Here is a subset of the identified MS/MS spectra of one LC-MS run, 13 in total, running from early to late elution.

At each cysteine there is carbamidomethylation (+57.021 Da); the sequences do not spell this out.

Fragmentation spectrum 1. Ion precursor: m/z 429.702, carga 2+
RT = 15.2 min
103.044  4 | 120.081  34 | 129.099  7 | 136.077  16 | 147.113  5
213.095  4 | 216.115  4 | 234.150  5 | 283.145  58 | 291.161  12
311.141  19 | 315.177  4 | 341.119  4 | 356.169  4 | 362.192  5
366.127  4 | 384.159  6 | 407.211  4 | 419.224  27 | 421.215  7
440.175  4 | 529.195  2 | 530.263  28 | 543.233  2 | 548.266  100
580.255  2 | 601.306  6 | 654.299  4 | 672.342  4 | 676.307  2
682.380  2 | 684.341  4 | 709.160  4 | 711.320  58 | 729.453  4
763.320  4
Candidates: {"FYEGAGSK": "99%"}
Calculated mass: 857.3919 Da | Intensity explained: 79% | Source protein: V-type proton ATPase 116 kDa subunit a 4 (Atp6v0a4, Q920R6)
Annotation:
immonium F 120.081
immonium Y 136.077
y1+ 147.113
a2+ 283.145
y3+ 291.161
b2+ 311.141
y7++ 356.169
y5+ 419.224
b3+ 440.175
y6-H2O+ 530.263
y6+ 548.266
y7+ 711.320

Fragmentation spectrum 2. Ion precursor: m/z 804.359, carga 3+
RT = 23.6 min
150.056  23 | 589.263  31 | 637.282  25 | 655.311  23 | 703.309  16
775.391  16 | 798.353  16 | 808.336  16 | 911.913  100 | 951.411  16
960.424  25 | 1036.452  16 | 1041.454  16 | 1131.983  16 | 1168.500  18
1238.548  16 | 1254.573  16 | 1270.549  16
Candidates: {"ETSLHSPSNTSASHSQGGGPPTSGM": "90%"}
Calculated mass: 2410.0455 Da | Intensity explained: 73% | Source protein: Synaptophysin-like protein 1 (Sypl1, O09117)
Annotation:
y1+ 150.056
y6+ 589.263
b6-H2O+ 637.282
b6+ 655.311
y8+ 703.309
parent-H2O+++ 798.353
b19++ 911.913
b20-H2O++ 951.411
b20++ 960.424
b10-H2O+ 1036.452
y14+ 1270.549

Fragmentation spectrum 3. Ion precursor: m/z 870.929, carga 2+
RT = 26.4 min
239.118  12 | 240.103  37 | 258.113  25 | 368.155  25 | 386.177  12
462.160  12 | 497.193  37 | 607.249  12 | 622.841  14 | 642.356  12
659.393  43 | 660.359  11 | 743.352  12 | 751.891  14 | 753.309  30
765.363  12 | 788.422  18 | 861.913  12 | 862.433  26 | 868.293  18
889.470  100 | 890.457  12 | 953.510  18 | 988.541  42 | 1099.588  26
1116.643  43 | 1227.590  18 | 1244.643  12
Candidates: {"[Gln->pyro-Glu]-QQQEQQVTEENLRK": "90%"}
Calculated mass: 1739.8438 Da | Intensity explained: 61% | Source protein: Plasmalemma vesicle-associated protein (Plvap, Q91VC4)
Annotation:
b3+ 368.155
b4+ 497.193
b5-H2O+ 607.249
y10++ 622.841
y5-NH3+ 642.356
y5+ 659.393
b6+ 753.309
y6+ 788.422
parent-H2O++ 861.913
parent-NH3++ 862.433
y7+ 889.470
y8+ 988.541
y9-NH3+ 1099.588
y10+ 1244.643

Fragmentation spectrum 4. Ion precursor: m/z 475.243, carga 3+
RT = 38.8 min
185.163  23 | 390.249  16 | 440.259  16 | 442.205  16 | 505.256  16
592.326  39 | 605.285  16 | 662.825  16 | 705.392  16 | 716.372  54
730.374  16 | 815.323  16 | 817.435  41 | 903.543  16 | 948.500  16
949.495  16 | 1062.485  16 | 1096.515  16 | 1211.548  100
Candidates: {"VLDFEDISDSKR": "90%"}
Calculated mass: 1422.6991 Da | Intensity explained: 39% | Source protein: Ankyrin repeat and SAM domain-containing protein 4B (Anks4b, Q8K3X6)
Annotation:
a2+ 185.163
y3+ 390.249
y11++ 662.825
y6+ 705.392
y9+ 1096.515
y10+ 1211.548

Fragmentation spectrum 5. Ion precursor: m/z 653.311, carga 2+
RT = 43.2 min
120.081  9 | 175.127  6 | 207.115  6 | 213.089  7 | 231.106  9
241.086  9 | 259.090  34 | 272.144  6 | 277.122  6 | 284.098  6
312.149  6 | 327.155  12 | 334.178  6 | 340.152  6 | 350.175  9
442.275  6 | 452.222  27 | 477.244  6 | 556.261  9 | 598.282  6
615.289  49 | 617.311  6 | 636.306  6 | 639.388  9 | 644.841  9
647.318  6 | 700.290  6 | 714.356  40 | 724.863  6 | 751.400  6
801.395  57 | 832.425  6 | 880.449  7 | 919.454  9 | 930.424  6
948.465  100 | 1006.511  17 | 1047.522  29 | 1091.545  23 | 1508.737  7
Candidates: {"EEVFSVYYNR": "99%"}
Calculated mass: 1304.6037 Da | Intensity explained: 62% | Source protein: Renin-1 (Ren1, P06281)
Annotation:
immonium F 120.081
b2-H2O+ 241.086
b2+ 259.090
internal VFS 334.178
b3-H2O+ 340.152
y3+ 452.222
y4+ 615.289
y5+ 714.356
y6+ 801.395
y7+ 948.465
y8+ 1047.522

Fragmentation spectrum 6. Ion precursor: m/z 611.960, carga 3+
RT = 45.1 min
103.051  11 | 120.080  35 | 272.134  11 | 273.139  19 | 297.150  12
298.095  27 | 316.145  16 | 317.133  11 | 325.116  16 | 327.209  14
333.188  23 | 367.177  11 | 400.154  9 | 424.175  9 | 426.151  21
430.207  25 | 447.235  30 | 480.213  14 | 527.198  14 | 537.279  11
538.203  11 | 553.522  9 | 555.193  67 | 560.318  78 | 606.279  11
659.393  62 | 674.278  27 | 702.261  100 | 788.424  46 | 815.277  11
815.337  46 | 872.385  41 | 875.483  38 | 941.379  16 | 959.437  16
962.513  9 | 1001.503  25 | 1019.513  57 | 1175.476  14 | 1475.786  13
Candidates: {"HCQEFLGSSEVINWK": "99%"}
Calculated mass: 1832.8516 Da | Intensity explained: 74% | Source protein: Glycine N-acyltransferase-like protein Keg1 (Keg1, Q9DCY0)
Annotation:
immonium F 120.080
b2+ 298.095
y2+ 333.188
b3+ 426.151
y3-NH3+ 430.207
y3+ 447.235
b8++ 480.213
a4+ 527.198
b4+ 555.193
y4+ 560.318
parent-NH3+++ 606.279
y5+ 659.393
b5+ 702.261
y6+ 788.424
b6+ 815.337
b7+ 872.385
b8-H2O+ 941.379
y8+ 962.513
y9-H2O+ 1001.503
y9+ 1019.513
b10+ 1175.476

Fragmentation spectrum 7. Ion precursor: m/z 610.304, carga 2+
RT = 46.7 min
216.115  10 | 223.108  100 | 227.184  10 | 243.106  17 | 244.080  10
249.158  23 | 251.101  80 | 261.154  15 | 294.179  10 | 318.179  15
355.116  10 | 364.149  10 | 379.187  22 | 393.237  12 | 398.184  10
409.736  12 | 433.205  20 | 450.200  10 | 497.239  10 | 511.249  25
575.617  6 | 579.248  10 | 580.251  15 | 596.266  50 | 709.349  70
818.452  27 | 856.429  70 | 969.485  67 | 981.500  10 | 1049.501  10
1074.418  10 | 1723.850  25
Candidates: {"SYIFIYDGNK": "99%"}
Calculated mass: 1218.5921 Da | Intensity explained: 65% | Source protein: Leukocyte surface antigen CD47 (Cd47, Q61735)
Annotation:
a2+ 223.108
b2+ 251.101
y2+ 261.154
y3+ 318.179
y4+ 433.205
b4+ 511.249
y5-NH3+ 579.248
y5+ 596.266
y6+ 709.349
y7+ 856.429
y8+ 969.485

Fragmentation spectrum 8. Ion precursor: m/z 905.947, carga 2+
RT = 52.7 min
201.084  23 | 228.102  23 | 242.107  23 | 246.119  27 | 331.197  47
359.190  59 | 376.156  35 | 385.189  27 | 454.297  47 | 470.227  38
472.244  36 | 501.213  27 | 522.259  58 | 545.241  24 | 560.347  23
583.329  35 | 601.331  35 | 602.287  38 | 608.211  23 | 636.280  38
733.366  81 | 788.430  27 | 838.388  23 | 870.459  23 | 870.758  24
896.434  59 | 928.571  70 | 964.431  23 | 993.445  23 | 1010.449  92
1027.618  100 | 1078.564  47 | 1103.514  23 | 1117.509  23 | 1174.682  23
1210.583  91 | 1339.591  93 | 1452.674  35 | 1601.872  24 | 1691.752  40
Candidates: {"TSGILESINYPNPYDK": "90%"}
Calculated mass: 1809.8785 Da | Intensity explained: 34% | Source protein: Cubilin (Cubn, Q9JLB4)
Annotation:
b3-H2O+ 228.102
a4+ 331.197
b4+ 359.190
y4+ 522.259
b6+ 601.331
y8-NH3+ 993.445
y8+ 1010.449
y10+ 1210.583
y11+ 1339.591
y12+ 1452.674

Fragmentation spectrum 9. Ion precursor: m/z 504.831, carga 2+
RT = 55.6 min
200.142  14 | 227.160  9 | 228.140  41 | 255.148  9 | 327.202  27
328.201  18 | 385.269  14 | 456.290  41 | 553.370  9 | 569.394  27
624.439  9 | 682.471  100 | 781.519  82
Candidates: {"NLVLLALPR": "90%"}
Calculated mass: 1007.6492 Da | Intensity explained: 70% | Source protein: Solute carrier family 22 member 7 (Slc22a7, Q91WU2)
Annotation:
a2+ 200.142
y2-NH3+ 255.148
b3+ 327.202
y4+ 456.290
b5+ 553.370
y6+ 682.471
y7+ 781.519

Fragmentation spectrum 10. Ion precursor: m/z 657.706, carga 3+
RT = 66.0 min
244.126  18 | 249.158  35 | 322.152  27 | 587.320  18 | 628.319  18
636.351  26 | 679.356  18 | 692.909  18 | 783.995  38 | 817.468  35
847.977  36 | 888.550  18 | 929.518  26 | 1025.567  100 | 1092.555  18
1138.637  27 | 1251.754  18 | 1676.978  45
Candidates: {"LYQDLSLLHATELVLSR": "90%"}
Calculated mass: 1970.0837 Da | Intensity explained: 51% | Source protein: Amino acid transporter heavy chain SLC3A1 (Slc3a1, Q91WV7)
Annotation:
a2+ 249.158
y7+ 817.468
y15++ 847.977
y16++ 929.518
y9+ 1025.567
y10+ 1138.637
y11+ 1251.754

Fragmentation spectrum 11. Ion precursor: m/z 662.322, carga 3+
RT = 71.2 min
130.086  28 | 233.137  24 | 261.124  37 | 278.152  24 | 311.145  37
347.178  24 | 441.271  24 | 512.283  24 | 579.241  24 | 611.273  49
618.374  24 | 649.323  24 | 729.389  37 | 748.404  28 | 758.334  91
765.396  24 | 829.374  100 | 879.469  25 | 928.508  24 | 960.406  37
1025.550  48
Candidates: {"HNIMDFAMPYFIQVMK": "90%"}
Calculated mass: 1983.9409 Da | Intensity explained: 68%
Annotation:
y1-NH3+ 130.086
y2-NH3+ 261.124
y2+ 278.152
b3-H2O+ 347.178
b5+ 611.273
y5+ 618.374
y6-NH3+ 748.404
b6+ 758.334
b7+ 829.374
y7+ 928.508
b8+ 960.406
y8+ 1025.550

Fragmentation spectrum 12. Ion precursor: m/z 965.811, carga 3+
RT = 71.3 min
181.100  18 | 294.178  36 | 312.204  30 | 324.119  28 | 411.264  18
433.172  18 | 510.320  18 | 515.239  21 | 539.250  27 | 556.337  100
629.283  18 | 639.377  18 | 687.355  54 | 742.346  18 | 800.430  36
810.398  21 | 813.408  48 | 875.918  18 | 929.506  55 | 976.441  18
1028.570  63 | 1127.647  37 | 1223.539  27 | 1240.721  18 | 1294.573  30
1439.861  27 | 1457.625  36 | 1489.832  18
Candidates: {"YCGTPVGCTNIAYPTLVVELMPNGLR": "90%"}
Calculated mass: 2894.4129 Da | Intensity explained: 56% | Source protein: Sodium/glucose cotransporter 1 (Slc5a1, Q8C3K6)
Annotation:
internal PTLV 411.264
y5+ 556.337
internal PTLVVE 639.377
y6+ 687.355
y7+ 800.430
y8+ 929.506
y9+ 1028.570
y10+ 1127.647
b11+ 1223.539
y11+ 1240.721
b12+ 1294.573
b13+ 1457.625

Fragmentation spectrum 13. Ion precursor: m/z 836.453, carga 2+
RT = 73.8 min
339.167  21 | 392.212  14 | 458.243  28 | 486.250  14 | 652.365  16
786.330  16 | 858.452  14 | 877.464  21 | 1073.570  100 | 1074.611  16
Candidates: {"[Gln->pyro-Glu]-QLNFIPVDLGSLSSAK": "90%"}
Calculated mass: 1670.8879 Da | Intensity explained: 60% | Source protein: Metalloreductase STEAP2 (Steap2, Q8BWB6)
Annotation:
b3+ 339.167
y4+ 392.212
y9+ 877.464
y11+ 1073.570

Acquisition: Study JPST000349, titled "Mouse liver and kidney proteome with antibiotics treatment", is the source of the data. Sample origin: Mus musculus. Liver and kidney membrane fractions (crude and plasma membrane), digested and analysed on a TripleTOF 5600 in information-dependent acquisition mode. Recorded for this sample: material: kidney. Protein cleavage by trypsin. Analysis was carried out on TripleTOF 5600.